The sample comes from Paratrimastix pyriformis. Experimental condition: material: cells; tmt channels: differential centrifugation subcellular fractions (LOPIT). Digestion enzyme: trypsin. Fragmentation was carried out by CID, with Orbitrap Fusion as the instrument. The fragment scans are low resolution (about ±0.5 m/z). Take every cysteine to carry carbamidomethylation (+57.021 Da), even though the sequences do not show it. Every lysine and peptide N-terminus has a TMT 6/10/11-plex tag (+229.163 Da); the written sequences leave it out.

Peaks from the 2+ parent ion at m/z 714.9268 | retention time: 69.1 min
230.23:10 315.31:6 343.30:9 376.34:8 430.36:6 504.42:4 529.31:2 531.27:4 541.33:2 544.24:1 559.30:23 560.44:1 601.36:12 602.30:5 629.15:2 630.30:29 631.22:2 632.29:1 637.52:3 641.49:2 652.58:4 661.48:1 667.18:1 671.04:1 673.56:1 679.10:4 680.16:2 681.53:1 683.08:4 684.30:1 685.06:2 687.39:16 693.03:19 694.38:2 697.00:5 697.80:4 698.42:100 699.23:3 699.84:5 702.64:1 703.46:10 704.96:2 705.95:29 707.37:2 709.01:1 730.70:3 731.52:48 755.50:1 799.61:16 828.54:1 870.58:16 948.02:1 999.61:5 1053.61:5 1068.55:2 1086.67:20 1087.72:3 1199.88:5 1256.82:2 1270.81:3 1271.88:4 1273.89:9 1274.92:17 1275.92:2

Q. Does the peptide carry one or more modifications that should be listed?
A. None to report.

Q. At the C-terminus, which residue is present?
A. K = lysine.

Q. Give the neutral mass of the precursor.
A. Applying (m/z − 1.00728) × 2 yields 1427.839 Da.

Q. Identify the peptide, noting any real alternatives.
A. LSEATPPQK
How sure: secure

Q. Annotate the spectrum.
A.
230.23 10 ?
315.31 6 a1
343.30 9 b1
376.34 8 y1
430.36 6 b2
504.42 4 y2
529.31 2 ?
531.27 4 a3
541.33 2 ?
544.24 1 ?
559.30 23 b3
560.44 1 b3 13C
601.36 12 y3
602.30 5 y3 13C
629.15 2 ?
630.30 29 b4
631.22 2 b4 13C
632.29 1 ?
637.52 3 ?
641.49 2 ?
652.58 4 ?
661.48 1 ?
667.18 1 ?
671.04 1 ?
673.56 1 ?
679.10 4 ?
680.16 2 ?
681.53 1 ?
683.08 4 ?
684.30 1 ?
685.06 2 ?
687.39 16 ?
693.03 19 ?
694.38 2 ?
697.00 5 ?
697.80 4 ?
698.42 100 y4
699.23 3 y4 13C
699.84 5 ?
702.64 1 ?
703.46 10 a5
704.96 2 ?
705.95 29 precursor-18^2+
707.37 2 ?
709.01 1 ?
730.70 3 ?
731.52 48 b5
755.50 1 ?
799.61 16 y5
828.54 1 b6
870.58 16 y6
948.02 1 ?
999.61 5 y7
1053.61 5 b8
1068.55 2 ?
1086.67 20 y8
1087.72 3 y8 13C
1199.88 5 ?
1256.82 2 ?
1270.81 3 ?
1271.88 4 ?
1273.89 9 ?
1274.92 17 ?
1275.92 2 ?

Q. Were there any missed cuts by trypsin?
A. None.

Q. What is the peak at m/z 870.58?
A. The signal at m/z 870.58 is annotated y6: the last 6 residues (ATPPQK), charge 1+.

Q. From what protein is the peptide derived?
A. Uncharacterized protein (PAPYR_7800, A0ABQ8UHS6), residues 4 to 12.